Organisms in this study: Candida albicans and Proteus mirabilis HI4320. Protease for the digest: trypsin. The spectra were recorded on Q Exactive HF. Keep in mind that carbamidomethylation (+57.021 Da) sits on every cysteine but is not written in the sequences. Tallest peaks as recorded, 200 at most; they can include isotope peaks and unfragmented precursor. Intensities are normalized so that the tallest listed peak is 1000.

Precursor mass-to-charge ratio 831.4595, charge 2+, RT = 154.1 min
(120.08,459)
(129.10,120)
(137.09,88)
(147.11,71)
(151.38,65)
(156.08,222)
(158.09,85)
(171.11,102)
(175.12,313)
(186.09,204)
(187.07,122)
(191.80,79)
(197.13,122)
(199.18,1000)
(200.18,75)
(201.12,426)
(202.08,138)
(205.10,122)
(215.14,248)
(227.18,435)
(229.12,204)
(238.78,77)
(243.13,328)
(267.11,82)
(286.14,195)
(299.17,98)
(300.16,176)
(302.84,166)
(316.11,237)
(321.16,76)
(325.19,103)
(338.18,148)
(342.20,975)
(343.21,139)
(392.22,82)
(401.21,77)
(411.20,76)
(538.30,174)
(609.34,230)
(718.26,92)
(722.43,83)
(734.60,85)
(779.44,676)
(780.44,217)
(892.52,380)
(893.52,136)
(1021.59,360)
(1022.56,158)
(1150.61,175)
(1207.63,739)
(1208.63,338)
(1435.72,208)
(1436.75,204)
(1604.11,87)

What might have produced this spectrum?
LIDIGEEIGLATVYR, 99%

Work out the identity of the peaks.
158.09 → y1-17
171.11 → internal-IG
175.12 → y1
187.07 → internal-GE
199.18 → a2
200.18 → a2+i
201.12 → internal-TV
215.14 → internal-EI-28
227.18 → b2
229.12 → internal-ID
243.13 → internal-EI
286.14 → internal-DIG
300.16 → internal-IGE
316.11 → internal-GEE
321.16 → y2-17
338.18 → y2
342.20 → b3
343.21 → b3+i
538.30 → y4
609.34 → y5
722.43 → y6
779.44 → y7
780.44 → y7+i
892.52 → y8
893.52 → y8+i
1150.61 → y10
1207.63 → y11
1208.63 → y11+i

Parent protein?
Ferric uptake regulation protein (fur, B4EV74, Proteus mirabilis), residues 43 to 57.

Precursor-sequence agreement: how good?
With a calculated m/z of 831.4591, the error comes to +0.5 ppm.